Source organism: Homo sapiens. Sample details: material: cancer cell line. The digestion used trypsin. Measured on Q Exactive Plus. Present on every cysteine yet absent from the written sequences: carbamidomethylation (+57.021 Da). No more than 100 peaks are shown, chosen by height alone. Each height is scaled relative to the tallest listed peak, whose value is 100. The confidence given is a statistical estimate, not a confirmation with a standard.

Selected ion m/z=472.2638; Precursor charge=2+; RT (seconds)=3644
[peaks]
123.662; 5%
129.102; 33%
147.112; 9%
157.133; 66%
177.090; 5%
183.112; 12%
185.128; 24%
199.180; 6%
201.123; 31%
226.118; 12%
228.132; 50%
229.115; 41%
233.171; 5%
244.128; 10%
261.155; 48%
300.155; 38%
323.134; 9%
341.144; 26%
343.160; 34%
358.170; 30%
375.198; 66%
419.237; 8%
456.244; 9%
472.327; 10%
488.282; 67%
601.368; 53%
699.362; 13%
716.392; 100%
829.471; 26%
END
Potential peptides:
  [Carbamyl]-ALDLLNNK (85%)
Mods: carbamylation on the N-terminus | Elemental formula: C40H70N12O14 | Explained intensity: 65% | Cleavages seen: 7 of 7 | Protein: HEAT repeat-containing protein 1 (HEATR1, Q9H583) | Position in protein: 1619-1626 | Taxon: Homo sapiens | Precursor neutral mass: 942.513 Da | Order not fixed by the main ion series: none
Peak labels: [(716.392, "y6"), (488.282, "y4"), (375.198, "y3"), (601.368, "y5"), (228.132, "b2"), (261.155, "y2"), (343.160, "b3"), (129.102, "y1-H2O"), (358.170, "y3-NH3"), (829.471, "y7"), (699.362, "y6-NH3"), (244.128, "y2-NH3"), (456.244, "b4"), (147.112, "y1")]